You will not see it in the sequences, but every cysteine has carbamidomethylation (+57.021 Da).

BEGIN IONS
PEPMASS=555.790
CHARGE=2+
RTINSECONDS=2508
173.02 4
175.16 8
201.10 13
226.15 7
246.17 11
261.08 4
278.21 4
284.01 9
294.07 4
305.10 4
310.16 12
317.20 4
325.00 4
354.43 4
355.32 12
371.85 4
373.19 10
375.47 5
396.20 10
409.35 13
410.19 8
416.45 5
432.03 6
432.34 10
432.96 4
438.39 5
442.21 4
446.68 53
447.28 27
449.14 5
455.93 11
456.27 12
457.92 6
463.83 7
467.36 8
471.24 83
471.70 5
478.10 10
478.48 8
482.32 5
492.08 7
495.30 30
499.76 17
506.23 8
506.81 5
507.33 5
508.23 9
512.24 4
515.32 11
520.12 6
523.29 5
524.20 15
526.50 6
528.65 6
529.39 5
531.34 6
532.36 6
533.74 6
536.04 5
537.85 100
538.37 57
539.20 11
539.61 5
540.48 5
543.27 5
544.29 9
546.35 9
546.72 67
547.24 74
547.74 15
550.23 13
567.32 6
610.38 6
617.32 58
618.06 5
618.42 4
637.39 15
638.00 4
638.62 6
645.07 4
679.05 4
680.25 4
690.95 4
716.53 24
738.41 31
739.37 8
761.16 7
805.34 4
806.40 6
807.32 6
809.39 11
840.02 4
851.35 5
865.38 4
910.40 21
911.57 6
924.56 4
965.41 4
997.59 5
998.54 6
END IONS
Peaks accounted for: 175.16 y1 +R, 246.17 y2 +A, 409.35 y3 +Y, 508.23 y4 +V, 637.39 y5 +E, 738.41 y6 +T, 809.39 y7 +A, 910.40 y8 +T, 455.93 y8^2, 997.59 y9 +S, 201.10 b2 +IS, 373.19 b4 +TA, 865.38 b8, 355.32 b4-H2O, 456.27 b5-H2O, 547.24 precursor-H2O^2, 739.37 y6 M+1, 911.57 y8 M+1
Candidate: ISTATEVYAR 99%
Modified residues: none; Chemical formula: C48H79N13O17; Calculated monoisotopic mass: 1109.5717 Da; Cleavages seen: 9 of 9; Source protein: Uncharacterized protein (AB1Y20_007890, A0AB34IUS2); Location: 102-111; Species: Prymnesium parvum; Precursor neutral mass: 1109.565 Da; Residues whose order the peaks leave open: none

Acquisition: Sample: Prymnesium parvum. Experimental condition: strain: 12B1; material: lyophilized cell pellet; extract: tryptic peptides (urea/SDS lysate). Enzyme: trypsin. Acquired on Orbitrap Fusion with CID. Low-resolution MS/MS; allow 0.5 m/z on fragment masses.